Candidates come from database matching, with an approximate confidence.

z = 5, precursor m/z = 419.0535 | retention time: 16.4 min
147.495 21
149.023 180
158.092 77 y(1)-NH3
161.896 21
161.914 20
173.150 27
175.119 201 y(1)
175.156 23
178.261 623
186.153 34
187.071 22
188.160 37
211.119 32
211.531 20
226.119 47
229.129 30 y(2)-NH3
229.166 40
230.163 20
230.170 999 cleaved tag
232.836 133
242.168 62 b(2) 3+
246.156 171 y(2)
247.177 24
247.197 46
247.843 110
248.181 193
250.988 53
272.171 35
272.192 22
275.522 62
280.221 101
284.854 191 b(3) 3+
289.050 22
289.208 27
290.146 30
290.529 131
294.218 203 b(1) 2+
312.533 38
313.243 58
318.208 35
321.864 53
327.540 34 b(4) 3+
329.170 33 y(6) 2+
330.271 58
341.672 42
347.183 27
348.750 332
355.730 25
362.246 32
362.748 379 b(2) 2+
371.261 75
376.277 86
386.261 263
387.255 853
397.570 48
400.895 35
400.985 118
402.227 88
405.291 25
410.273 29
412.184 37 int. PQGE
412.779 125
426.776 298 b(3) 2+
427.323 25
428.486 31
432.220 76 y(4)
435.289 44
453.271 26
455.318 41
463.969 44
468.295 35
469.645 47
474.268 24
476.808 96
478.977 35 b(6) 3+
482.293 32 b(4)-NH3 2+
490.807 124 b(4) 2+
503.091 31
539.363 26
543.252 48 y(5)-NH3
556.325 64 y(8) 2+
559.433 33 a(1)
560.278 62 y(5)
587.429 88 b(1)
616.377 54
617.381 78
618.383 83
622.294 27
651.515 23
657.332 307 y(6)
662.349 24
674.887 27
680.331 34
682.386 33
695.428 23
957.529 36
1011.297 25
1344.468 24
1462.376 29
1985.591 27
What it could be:
1. (tmt)-K(tmt)HQQPK(tmt)PQGEAR	very strong
Mods: a TMT 6/10/11-plex tag on the N-terminus, a TMT 6/10/11-plex tag on K1 and a TMT 6/10/11-plex tag on K6
Molecular formula: C83[13C]12H158N25[15N]3O24
Theoretical neutral mass: 2090.2317 Da
Explained intensity: 39%
Bond coverage: 9 of 11
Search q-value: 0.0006
Precursor neutral mass: 2090.231 Da
Order taken from the database: P5-K6, G9-E10

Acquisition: Derived from Cricetulus griseus. The sample: tmt channels: CHO-K1-IgG cells, CHL-YN-IgG cells, lung tissue (triplicates); fraction: 12. The proteins were cleaved with trypsin. The instrument was Orbitrap Fusion Lumos, and the fragmentation method was HCD.